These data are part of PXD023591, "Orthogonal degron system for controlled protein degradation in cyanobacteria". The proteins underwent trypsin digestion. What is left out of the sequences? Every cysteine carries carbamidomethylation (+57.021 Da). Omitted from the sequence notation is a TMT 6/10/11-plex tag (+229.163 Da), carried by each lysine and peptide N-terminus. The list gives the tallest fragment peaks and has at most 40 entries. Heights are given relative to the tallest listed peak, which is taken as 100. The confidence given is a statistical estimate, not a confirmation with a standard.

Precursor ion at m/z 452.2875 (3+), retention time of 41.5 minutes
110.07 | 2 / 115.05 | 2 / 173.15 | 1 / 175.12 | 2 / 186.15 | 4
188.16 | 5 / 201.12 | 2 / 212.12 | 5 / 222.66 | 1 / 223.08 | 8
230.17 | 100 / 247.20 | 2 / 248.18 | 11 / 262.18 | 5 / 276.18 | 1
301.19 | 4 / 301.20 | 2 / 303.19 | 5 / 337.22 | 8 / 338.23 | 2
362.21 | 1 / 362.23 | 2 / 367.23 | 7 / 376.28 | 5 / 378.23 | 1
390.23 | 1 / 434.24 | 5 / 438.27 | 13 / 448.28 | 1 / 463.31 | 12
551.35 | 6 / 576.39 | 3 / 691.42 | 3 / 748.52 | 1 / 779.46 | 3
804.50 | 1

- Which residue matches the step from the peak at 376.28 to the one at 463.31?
  Here the gap is 87.03, a match for serine (S) with its residue mass of 87.03.

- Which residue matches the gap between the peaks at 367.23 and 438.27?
  Here the gap is 71.04, a match for alanine (A) with its residue mass of 71.04.

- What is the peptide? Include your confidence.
  HAILDLSK
Match confidence: almost certain

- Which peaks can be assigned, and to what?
  intact tag (230.17), b2 (438.27), y2 (463.31), b1 (367.23), b3 (551.35), y1 (376.28), y4 (691.42), y3 (576.39), b5 (779.46), Imm-H (110.07), b5^2 (390.23), b3^2 (276.18), y5 (804.50)

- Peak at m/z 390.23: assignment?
  The ion at m/z 390.23 is b5^2, corresponding to the first 5 residues (HAILD), charge 2+.

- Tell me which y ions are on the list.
  y1, y2, y3, y4 and y5.

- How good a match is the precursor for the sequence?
  Taking 452.2868 as the calculated m/z, the error equals +1.5 ppm.

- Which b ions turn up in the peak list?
  b1, b2, b3 and b5.